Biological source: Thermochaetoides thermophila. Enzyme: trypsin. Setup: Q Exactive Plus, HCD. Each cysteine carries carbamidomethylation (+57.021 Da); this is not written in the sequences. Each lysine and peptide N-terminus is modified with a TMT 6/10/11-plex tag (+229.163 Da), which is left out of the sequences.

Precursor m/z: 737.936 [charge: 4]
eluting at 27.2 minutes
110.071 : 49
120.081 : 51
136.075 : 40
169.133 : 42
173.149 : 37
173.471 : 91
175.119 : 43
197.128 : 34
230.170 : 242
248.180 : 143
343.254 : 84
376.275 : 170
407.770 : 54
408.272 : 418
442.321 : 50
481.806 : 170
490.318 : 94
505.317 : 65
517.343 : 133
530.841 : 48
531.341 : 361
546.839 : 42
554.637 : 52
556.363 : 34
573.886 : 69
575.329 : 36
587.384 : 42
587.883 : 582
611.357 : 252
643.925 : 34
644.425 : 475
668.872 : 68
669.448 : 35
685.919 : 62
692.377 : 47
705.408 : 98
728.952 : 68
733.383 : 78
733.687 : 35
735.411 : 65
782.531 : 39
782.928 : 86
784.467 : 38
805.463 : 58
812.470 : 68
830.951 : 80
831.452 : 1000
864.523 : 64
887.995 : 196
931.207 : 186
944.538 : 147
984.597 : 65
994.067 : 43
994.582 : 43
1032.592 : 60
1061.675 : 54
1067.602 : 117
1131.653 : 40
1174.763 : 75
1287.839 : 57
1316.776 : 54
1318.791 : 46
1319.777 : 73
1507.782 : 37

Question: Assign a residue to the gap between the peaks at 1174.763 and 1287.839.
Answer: Gap of 113.076 observed, consistent with residue mass 113.084 for leucine or isoleucine (L/I).

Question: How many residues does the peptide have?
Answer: The peptide has 17 residues.

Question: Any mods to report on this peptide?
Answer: The answer is no.

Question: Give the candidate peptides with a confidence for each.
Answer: IKDFVILPVEDEKTEEK, probability 99%

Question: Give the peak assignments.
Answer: 831.452 [y10^2], 587.883 [b6^2], 644.425 [b7^2], 408.272 [b3^2], 531.341 [b5^2], 611.357 [y6^2], 230.170 [whole tag], 887.995 [y11^2], 481.806 [b4^2], 376.275 [y1], 944.538 [y12^2], 1067.602 [y14^2], 782.928 [y9^2], 343.254 [b1], 1174.763 [b6], 668.872 [y7^2], 505.317 [y2], 735.411 [y4], 864.523 [b11^2], 1287.839 [b7], 1061.675 [b5], 554.637 [y10^3], 120.081 [Imm-F], 994.067 [y13^2], 546.839 [y5^2], 169.133 [internal PV-CO], 733.687 [prec-NH3^4], 197.128 [internal PV]

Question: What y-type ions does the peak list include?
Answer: y1, y2, y4, y5, y6, y7, y9, y10, y11, y12, y13 and y14.

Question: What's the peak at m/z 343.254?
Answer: m/z 343.254 is due to b1, that is, the first residue (I), charge 1+.